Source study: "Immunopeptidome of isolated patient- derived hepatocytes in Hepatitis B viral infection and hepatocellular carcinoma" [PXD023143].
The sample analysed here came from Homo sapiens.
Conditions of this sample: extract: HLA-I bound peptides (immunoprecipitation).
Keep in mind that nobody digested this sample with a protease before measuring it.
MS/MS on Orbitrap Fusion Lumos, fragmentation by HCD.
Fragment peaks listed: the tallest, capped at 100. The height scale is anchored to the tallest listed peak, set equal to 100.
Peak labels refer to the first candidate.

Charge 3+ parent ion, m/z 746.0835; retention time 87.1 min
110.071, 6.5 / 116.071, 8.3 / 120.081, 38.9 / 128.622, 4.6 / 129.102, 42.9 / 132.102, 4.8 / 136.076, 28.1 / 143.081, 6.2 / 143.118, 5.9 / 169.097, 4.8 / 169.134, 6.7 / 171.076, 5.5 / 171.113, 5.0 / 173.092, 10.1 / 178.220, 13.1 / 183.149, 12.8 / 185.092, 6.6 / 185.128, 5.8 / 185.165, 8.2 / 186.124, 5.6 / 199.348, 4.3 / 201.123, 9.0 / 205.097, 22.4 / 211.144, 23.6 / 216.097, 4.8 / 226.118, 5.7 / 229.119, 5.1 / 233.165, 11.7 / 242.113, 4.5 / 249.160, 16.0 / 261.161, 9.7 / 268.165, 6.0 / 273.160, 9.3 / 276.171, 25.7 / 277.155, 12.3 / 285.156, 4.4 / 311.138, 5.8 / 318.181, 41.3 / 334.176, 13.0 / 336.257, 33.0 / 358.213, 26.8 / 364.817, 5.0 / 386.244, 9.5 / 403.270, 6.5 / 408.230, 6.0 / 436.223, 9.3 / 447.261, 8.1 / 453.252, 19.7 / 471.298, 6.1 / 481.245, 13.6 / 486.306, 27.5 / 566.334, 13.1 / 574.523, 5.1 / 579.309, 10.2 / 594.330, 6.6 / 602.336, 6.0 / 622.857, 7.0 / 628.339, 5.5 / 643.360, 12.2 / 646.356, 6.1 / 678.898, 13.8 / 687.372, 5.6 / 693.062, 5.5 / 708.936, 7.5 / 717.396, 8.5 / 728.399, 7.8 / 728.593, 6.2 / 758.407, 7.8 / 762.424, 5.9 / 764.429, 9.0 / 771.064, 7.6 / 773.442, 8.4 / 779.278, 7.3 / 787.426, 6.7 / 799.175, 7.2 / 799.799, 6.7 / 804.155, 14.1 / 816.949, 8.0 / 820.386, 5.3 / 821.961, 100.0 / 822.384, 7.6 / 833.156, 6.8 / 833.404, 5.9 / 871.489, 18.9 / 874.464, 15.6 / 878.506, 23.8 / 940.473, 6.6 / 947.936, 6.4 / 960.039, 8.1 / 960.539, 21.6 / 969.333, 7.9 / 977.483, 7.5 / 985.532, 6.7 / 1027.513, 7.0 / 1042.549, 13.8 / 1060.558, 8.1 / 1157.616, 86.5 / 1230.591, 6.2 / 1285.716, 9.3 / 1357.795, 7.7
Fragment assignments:
- 116.07: y1+
- 173.09: y2+
- 787.43: y9+
- 874.46: y10+
- 1060.56: y12+
- 1157.62: y13+
- 579.31: y13++
- 1285.72: y14+
- 643.36: y14++
- 773.44: y16++
- 821.96: y17++
- 878.51: y18++
- 960.04: y19++
- 205.10: b2+
- 318.18: b3+
- 481.25: b4+
- 594.33: b5+
- 1042.55: y12-H2O+
- 764.43: y16-H2O++
- 453.25: a4+
- 566.33: a5+
- 285.16: IGGG internal
- 334.18: GLY internal
- 358.21: PLF internal
- 447.26: GLYL internal
- 471.30: LPLF internal
- 486.31: PLFK internal
- 120.08: immonium F
- 136.08: immonium Y
Candidates, best first:
1. FGLYLPLFKPSVSTSKAIGGGP, probability 99%
Chemical formula: C107H166N24O28; Calculated mass: 2235.2303 Da; Precursor mass error: -0.7 ppm; Explained intensity: 48%; Backbone bonds with an ion: 12 of 21; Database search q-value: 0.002; Species: Homo sapiens; Observed mass: 2235.229 Da; Stretches of unproven order: F1-G2, L7-F8, S11-V12, T14-G20